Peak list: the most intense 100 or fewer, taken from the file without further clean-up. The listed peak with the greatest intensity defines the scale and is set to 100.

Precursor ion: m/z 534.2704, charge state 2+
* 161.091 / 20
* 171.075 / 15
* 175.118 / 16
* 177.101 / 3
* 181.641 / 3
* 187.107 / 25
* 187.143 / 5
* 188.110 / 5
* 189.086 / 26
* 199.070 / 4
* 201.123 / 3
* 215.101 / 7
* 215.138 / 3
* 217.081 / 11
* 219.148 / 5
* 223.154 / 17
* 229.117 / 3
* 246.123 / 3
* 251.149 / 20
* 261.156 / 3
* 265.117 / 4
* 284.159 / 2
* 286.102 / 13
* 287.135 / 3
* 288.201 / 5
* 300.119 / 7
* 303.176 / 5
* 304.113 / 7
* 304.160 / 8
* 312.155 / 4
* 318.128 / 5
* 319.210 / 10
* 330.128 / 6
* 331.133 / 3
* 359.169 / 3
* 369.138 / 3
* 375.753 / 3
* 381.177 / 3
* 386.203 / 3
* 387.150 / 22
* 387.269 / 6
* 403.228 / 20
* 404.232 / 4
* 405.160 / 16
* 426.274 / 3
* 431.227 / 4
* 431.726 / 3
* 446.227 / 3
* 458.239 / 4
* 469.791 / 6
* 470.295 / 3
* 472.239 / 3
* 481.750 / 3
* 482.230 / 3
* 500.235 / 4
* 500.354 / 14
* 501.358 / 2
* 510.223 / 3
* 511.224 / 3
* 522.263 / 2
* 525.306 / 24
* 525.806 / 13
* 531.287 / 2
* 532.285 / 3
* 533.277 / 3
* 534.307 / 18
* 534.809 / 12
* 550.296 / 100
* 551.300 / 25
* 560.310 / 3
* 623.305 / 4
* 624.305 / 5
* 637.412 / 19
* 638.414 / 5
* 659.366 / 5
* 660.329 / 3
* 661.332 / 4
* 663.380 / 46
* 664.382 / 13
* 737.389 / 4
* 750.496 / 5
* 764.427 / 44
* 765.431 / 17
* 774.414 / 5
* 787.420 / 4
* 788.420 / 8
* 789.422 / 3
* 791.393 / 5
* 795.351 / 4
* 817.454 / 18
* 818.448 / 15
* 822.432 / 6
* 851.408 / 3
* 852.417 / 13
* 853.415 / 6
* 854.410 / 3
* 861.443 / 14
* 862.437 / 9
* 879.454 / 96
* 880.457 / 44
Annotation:
175.118  y1
304.160  y2
403.228  y3
550.296  y4
663.380  y5
764.427  y6
879.454  y7
189.086  b2
304.113  b3
405.160  b4
287.135  y2-17
386.203  y3-17
532.285  y4-18
861.443  y7-18
431.227  y7-18(2+)
481.750  y8-18(2+)
171.075  b2-18
286.102  b3-18
387.150  b4-18
500.235  b5-18
161.091  a2
187.143  int(TI-28)
199.070  int(TD-18)
201.123  int(VE-28)
215.138  int(TI)
217.081  int(TD)
229.117  int(VE)
300.119  int(TDT-18)
318.128  int(TDT)
404.232  y3+i
431.726  y7-18(2+)+i
551.300  y4+i
664.382  y5+i
765.431  y6+i
880.457  y7+i
Match: STDTIFVER
Confidence: 99%
Mods: none
Elemental formula: C46H74N12O17
Theoretical neutral mass: 1066.5295 Da
Precursor error: -3.0 ppm
Matched intensity: 60%
Protein match: Vacuolar transporter chaperone complex subunit 4 (VTC4, P47075)
Protein positions: 272-280
Taxon: Saccharomyces cerevisiae
Precursor neutral mass: 1066.526 Da
Specificity: one end was not made by the enzyme
Order taken from the database: S1-T2

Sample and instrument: Origin (species): Saccharomyces cerevisiae. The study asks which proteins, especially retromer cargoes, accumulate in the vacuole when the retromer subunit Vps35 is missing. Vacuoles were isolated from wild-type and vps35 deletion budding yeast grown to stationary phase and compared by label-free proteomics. enzyme=trypsin. Fragmentation was carried out by HCD, with Orbitrap Eclipse as the instrument.